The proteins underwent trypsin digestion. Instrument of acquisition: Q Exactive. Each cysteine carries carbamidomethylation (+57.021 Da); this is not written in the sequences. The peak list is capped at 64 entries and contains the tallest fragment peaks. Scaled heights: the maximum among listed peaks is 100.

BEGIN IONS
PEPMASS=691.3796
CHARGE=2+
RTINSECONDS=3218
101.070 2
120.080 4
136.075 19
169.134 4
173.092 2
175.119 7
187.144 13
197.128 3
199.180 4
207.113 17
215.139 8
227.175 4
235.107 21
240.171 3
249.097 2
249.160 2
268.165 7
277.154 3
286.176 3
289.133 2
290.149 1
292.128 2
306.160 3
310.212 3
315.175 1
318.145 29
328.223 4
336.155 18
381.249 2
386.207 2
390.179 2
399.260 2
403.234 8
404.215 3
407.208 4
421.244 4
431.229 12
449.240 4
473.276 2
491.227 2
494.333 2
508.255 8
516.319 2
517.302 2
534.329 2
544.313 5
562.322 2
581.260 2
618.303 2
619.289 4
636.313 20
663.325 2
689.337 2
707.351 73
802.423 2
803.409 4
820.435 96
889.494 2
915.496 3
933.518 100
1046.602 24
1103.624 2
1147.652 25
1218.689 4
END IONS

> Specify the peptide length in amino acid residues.
12 residues long.

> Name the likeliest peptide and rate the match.
  YATILLAQTTMR (99%)

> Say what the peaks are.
[(933.52, "y_8"), (820.44, "y_7"), (707.35, "y_6"), (318.15, "b_3-H2O"), (1147.65, "y_10"), (1046.60, "y_9"), (235.11, "b_2"), (636.31, "y_5"), (136.08, "immonium Y"), (336.16, "b_3"), (207.11, "a_2"), (187.14, "internal TI-CO"), (431.23, "b_4-H2O"), (215.14, "internal TI"), (508.26, "y_4"), (175.12, "y_1"), (268.17, "internal ATI-H2O"), (544.31, "b_5-H2O"), (199.18, "internal IL-CO"), (227.18, "internal IL"), (1218.69, "y_11"), (328.22, "internal TIL"), (407.21, "y_3"), (421.24, "a_4"), (449.24, "b_4"), (619.29, "y_5-NH3"), (803.41, "y_7-NH3"), (286.18, "internal ATI"), (310.21, "internal TIL-H2O"), (197.13, "internal TI-H2O"), (306.16, "y_2"), (399.26, "internal ATIL"), (173.09, "internal AT"), (618.30, "y_5-H2O"), (491.23, "y_4-NH3"), (802.42, "y_7-H2O"), (562.32, "b_5"), (289.13, "y_2-NH3"), (101.07, "immonium Q"), (689.34, "y_6-H2O"), (390.18, "y_3-NH3"), (534.33, "a_5")]

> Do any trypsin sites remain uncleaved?
No.

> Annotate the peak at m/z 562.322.
At m/z 562.322: b_5, corresponding to the first 5 residues (YATIL), charge 1+.